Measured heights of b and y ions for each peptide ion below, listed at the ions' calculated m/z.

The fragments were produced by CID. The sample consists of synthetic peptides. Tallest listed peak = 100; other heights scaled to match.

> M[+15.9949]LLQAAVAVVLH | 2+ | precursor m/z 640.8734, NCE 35
(1133.704,1) y11, (1125.670,8) b11, (1020.620,59) y10, (1012.586,10) b10, (913.518,37) b9, (907.536,100) y9, (814.449,24) b8, (779.477,71) y8, (743.412,30) b7, (708.440,58) y7
(573.307,39) b5, (567.356,10) y11++, (538.335,53) y5, (510.814,19) y10++, (502.269,29) b4, (467.298,30) y4, (454.272,6) y9++, (390.242,1) y8++, (374.211,64) b3, (368.229,38) y3
(354.724,4) y7++, (269.161,12) y2, (261.127,35) b2

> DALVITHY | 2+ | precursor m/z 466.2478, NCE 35
(750.414,20) b7, (745.424,18) y6, (632.340,67) y5, (613.356,4) b6, (533.272,100) y4, (512.308,12) b5, (420.188,18) y3, (399.224,63) b4, (375.711,3) b7++, (373.216,13) y6++
(319.140,6) y2, (300.155,46) b3, (187.071,13) b2, (182.081,8) y1

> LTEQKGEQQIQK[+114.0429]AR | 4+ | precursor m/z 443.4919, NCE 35
(729.437,4) y5, (714.389,3) y11++, (650.360,2) y10++, (642.333,1) b11++, (616.353,23) y4, (586.313,2) y9++, (578.304,4) b10++, (553.292,100) y13+++, (521.762,14) b9++, (519.609,79) y12+++
(509.270,2) b12+++, (493.281,2) y7++, (488.294,16) y3, (476.595,9) y11+++, (457.733,2) b8++, (433.909,1) y10+++, (429.251,5) y6++, (391.211,1) y9+++, (365.222,6) y5++, (308.680,2) y4++
(300.671,3) b5++, (246.156,7) y2, (215.139,10) b2, (175.119,1) y1

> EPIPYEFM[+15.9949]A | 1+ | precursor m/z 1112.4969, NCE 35
(1023.449,6) b8, (886.401,5) y7, (876.414,3) b7, (773.317,100) y6, (729.345,4) b6, (384.159,3) y3, (340.187,4) b3

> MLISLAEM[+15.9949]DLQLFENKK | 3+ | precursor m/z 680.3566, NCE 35
(1134.615,2) y9, (1020.474,1) b9, (954.511,13) y16++, (946.978,4) b16++, (906.504,1) y7, (897.969,100) y15++, (841.427,57) y14++, (797.911,14) y13++, (778.446,1) y6, (741.369,14) y12++
(705.850,7) y11++, (665.362,4) y5, (641.329,2) y10++, (629.369,2) b6, (567.811,2) y9++, (558.332,3) b5, (518.293,1) y4, (510.298,2) y8++, (445.248,2) b4, (358.216,3) b3
(245.132,6) b2

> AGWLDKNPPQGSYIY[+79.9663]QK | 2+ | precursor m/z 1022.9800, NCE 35
(1770.789,4) b15, (1617.731,3) y13, (1527.759,13) b14, (1502.704,8) y12, (1414.675,5) b13, (1374.609,14) y11, (1260.566,100) y10, (1251.612,5) b12, (1164.580,6) b11, (1163.513,20) y9
(1107.558,9) b10, (1066.460,1) y8, (987.461,5) y16++, (979.500,2) b9, (958.951,14) y15++, (949.927,5) b16++, (938.402,11) y7, (885.898,3) b15++, (882.447,5) b8, (881.380,5) y6
(865.911,4) y14++, (809.369,4) y13++, (794.348,6) y5, (785.394,55) b7, (764.383,2) b14++, (751.856,14) y12++, (671.351,6) b6, (631.285,6) y4, (630.787,2) y10++, (543.256,9) b5
(518.201,10) y3, (428.229,3) b4, (315.145,2) b3

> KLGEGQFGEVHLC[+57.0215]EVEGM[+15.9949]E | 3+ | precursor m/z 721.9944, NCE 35
(1018.440,2) y18++, (1008.961,100) b18++, (946.463,2) b9, (935.444,57) b17++, (906.933,95) b16++, (842.412,78) b15++, (792.877,14) b14++, (728.356,2) b13++, (702.792,2) y12++, (674.281,2) y11++
(648.341,10) b12++, (609.760,1) y10++, (591.799,5) b11++, (580.228,4) y5, (481.160,9) y4, (352.117,8) y3, (295.096,4) y2

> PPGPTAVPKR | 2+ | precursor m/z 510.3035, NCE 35
(922.547,9) y9, (845.488,30) b9, (825.494,18) y8, (768.473,12) y7, (671.420,5) y6, (620.340,15) b7, (570.372,12) y5, (521.272,2) b6, (499.335,12) y4, (461.777,100) y9++
(450.235,2) b5, (423.248,1) b9++, (413.251,23) y8++, (400.267,16) y3, (384.740,28) y7++, (336.214,1) y6++, (252.134,3) b3, (195.113,2) b2, (175.119,17) y1

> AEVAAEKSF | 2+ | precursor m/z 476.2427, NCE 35
(786.399,32) b8, (751.398,77) y7, (699.367,16) b7, (652.330,100) y6, (581.293,65) y5, (571.272,18) b6, (510.256,32) y4, (442.230,17) b5, (440.724,2) y8++, (393.703,8) b8++
(381.213,17) y3, (376.203,40) y7++, (371.193,30) b4, (326.669,3) y6++, (300.155,43) b3, (255.632,3) y4++, (253.118,17) y2, (201.087,59) b2, (166.086,16) y1

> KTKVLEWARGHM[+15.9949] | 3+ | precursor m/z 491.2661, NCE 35
(1114.546,1) y9, (1015.478,2) y8, (902.394,2) y7, (773.351,5) y6, (699.440,8) b6, (672.348,100) y11++, (653.873,50) b11++, (621.824,49) y10++, (587.272,9) y5, (585.343,5) b10++
(570.397,4) b5, (557.777,14) y9++, (556.832,6) b9++, (516.235,9) y4, (508.243,9) y8++, (478.782,44) b8++, (457.313,6) b4, (451.701,6) y7++, (443.263,5) b7++, (387.179,20) y6++
(360.134,3) y3, (358.245,2) b3, (294.140,1) y5++, (258.621,1) y4++, (230.150,3) b2, (166.053,11) y1

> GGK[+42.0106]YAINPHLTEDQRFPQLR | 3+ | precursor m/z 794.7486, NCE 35
(1438.696,5) b13, (1104.563,1) b19++, (1093.579,2) b10, (1049.545,100) y17++, (980.495,1) b9, (968.013,78) y16++, (944.542,6) y7, (935.466,1) b16++, (932.495,34) y15++, (875.953,60) y14++
(843.436,2) b8, (818.931,39) y13++, (770.405,7) y12++, (746.383,3) b7, (701.875,3) y11++, (660.383,1) y5, (645.333,6) y10++, (632.340,7) b6, (594.810,1) y9++, (530.288,2) y8++
(519.256,8) b5, (513.314,1) y4, (490.751,2) b9++, (472.775,16) y7++, (448.219,3) b4, (285.156,12) b3

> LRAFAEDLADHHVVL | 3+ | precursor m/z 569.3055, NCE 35
(1102.553,3) b10, (916.489,2) b8, (803.405,12) b7, (796.913,2) y14++, (790.421,5) y7, (787.907,30) b14++, (738.373,100) b13++, (719.383,4) y6, (688.839,78) b12++, (620.309,2) b11++
(604.357,2) y5, (559.335,1) b5, (551.780,5) b10++, (509.769,4) y9++, (494.267,2) b9++, (458.748,1) b8++, (452.256,8) y8++, (402.206,2) b7++, (302.682,1) y5++, (231.170,7) y2